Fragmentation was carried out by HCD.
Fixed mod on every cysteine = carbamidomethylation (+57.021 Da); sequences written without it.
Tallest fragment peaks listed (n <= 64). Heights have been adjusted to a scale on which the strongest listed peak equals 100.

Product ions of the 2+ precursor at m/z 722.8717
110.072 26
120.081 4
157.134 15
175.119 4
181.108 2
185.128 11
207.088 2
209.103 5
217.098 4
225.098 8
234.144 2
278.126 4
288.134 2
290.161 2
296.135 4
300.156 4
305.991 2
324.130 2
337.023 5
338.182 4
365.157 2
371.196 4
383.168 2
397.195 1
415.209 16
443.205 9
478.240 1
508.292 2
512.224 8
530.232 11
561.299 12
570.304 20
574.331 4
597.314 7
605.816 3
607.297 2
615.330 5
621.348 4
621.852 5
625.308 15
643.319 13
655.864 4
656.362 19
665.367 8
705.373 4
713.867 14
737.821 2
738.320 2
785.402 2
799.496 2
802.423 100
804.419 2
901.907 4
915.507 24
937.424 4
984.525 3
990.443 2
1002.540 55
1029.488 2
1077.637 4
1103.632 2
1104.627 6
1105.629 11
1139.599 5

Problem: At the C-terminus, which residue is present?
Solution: R, that is, arginine.

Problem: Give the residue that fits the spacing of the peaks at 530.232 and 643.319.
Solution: The separation is 113.087, consistent with leucine or isoleucine (L/I) at residue mass 113.084.

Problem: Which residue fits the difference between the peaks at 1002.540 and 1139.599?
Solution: gap=137.059; residue=histidine (H); residue mass=137.059

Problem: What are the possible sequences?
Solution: {"FSAHSLPMSVVNR": 0.99}

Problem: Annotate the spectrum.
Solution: 110.072: H immonium | 120.081: F immonium | 175.119: y1 | 181.108: internal-AH-CO | 207.088: internal-HS-H2O | 209.103: internal-AH | 217.098: b2-H2O | 225.098: internal-HS | 278.126: internal-SAH-H2O | 288.134: b3-H2O | 296.135: internal-SAH | 338.182: internal-HSL | 383.168: internal-SAHS | 415.209: a4 | 443.205: b4 | 512.224: b5-H2O | 530.232: b5 | 561.299: y10-H2O 2+ | 570.304: y10 2+ | 574.331: y5 | 597.314: y11-NH3 2+ | 605.816: y11 2+ | 625.308: b6-H2O | 643.319: b6 | 705.373: y6 | 713.867: p-H2O 2+ | 785.402: y7-NH3 | 802.423: y7 | 915.507: y8 | 984.525: y9-H2O | 1002.540: y9 | 1139.599: y10

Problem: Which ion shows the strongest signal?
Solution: m/z 802.423 corresponds to y7, i.e. the last 7 residues (PMSVVNR), charge 1+.

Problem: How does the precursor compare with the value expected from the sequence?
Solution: We calculate m/z 722.8719, so the error is -0.3 ppm.

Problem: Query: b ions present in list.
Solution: b4, b5 and b6.